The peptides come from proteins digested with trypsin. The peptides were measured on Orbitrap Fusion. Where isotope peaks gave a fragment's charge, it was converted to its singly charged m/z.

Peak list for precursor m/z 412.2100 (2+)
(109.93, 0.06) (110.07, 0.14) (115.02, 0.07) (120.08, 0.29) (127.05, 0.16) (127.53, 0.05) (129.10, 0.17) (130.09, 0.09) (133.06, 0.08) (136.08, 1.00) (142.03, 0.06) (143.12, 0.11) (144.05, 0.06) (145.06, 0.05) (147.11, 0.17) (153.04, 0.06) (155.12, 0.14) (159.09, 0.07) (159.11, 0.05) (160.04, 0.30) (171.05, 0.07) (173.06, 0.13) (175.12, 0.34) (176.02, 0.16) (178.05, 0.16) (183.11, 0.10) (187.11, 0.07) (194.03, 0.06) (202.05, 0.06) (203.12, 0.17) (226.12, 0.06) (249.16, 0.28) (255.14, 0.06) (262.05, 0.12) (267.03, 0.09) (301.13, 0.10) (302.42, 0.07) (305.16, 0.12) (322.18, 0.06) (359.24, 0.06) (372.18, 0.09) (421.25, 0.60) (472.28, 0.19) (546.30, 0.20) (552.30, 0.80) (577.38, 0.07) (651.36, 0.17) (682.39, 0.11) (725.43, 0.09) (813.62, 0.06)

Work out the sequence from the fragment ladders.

The precursor, m/z 412.2100 with charge state 2+, has neutral mass 822.405 Da.

y series, C-terminal end first, starting from the mass of water plus a proton (19.018):
y1 175.12: +156.10 = R
y2 322.18: +147.06 = F
y3 421.25: +99.07 = V
y4 552.30: +131.05 = M
y5 651.36: +99.06 = V
Gap between the last y ion and the whole peptide (MH+): 172.05 = a gap that could be D + G

What the steps support is (172.05 Da)VMVFR; they leave the rest open.

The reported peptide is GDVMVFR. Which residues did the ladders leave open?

- GD: calculated 172.048, observed 172.05
Peptide mass: 822.406 Da (calculated).

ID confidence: very strong, 99%
Fragment ions:
120.08,immonium F
145.06,a2
173.06,b2
175.12,y1
305.16,y2-NH3
322.18,y2
421.25,y3
552.30,y4
651.36,y5